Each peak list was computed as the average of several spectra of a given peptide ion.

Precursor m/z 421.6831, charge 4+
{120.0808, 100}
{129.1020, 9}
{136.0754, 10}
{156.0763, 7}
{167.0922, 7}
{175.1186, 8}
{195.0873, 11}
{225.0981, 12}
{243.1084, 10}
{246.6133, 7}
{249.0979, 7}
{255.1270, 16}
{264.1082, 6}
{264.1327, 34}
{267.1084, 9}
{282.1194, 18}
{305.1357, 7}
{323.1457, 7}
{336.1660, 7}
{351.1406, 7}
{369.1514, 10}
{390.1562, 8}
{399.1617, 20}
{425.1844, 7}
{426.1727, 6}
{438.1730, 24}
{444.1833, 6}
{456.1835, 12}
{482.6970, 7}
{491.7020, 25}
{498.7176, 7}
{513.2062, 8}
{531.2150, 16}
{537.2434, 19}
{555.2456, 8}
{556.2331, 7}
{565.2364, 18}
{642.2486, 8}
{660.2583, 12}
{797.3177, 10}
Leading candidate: SGHSSVFGQHESGSGHS - high
PTMs: none | Formula: C68H98N24O27 | Bond coverage: 10 of 16 | Source protein: Hornerin (HRNR, Q86YZ3) | Residues the ladder does not order: S1-H3, G8-Q9, G13-G15, H16-S17
Identified fragments:
mz,ion
120.0808,F immonium
491.7020,y10++
438.1730,b5-H2O
399.1617,y8++
537.2434,b6-H2O
282.1194,b3
565.2364,y11++
531.2150,y6
456.1835,b5
660.2583,y7
225.0981,y2-H2O
195.0873,internal GH
797.3177,y8
243.1084,y2
369.1514,b4
267.1084,internal HE
390.1562,y8-H2O++
642.2486,y7-H2O
513.2062,y6-H2O
482.6970,y10-H2O++
249.0979,internal HE-H2O
351.1406,b4-H2O
167.0922,internal GH-CO
323.1457,internal GQH
556.2331,y11-H2O++
444.1833,y5
426.1727,y5-H2O
264.1082,b3-H2O

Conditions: The sample was obtained from Homo sapiens. Note that fragmentation was by HCD.